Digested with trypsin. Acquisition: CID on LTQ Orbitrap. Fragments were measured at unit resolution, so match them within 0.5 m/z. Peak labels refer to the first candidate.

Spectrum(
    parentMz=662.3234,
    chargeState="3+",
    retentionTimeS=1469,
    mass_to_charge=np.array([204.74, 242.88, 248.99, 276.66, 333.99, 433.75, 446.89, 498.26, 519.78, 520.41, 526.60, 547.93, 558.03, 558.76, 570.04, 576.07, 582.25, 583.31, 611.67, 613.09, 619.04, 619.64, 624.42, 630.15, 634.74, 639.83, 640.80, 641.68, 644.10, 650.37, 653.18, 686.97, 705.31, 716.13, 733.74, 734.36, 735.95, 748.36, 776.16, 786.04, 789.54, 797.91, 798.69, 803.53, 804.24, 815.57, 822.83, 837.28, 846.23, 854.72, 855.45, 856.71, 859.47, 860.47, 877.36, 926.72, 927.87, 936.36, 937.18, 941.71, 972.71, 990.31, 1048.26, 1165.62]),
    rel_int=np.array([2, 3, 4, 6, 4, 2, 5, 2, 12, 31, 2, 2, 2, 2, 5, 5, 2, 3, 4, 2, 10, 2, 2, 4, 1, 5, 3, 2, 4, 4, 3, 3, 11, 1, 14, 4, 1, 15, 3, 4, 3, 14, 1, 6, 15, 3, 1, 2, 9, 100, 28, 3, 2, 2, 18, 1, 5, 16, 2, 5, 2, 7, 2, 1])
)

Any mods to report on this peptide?
Yes; oxidation on M15.

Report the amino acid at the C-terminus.
K, lysine.

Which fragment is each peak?
583.31 -> y10 2+ | 639.83 -> y11 2+ +I | 705.31 -> y12 2+ +M | 733.74 -> y13 2+ +G | 797.91 -> y14 2+ +Q | 854.72 -> y15 2+ +N | 936.36 -> y16 2+ +Y | 576.07 -> b5 | 990.31 -> b9 | 248.99 -> a2 | 846.23 -> y15-NH3 2+ or y15-H2O 2+

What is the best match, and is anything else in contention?
LYNQGMILGENNEKM(ox)SK
Certainty: 0.99

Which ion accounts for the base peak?
The peak at m/z 854.72 is assigned to y15 2+, which represents the last 15 residues (NQGMILGENNEKMSK), charge 2+.

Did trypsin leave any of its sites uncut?
1, located after K14.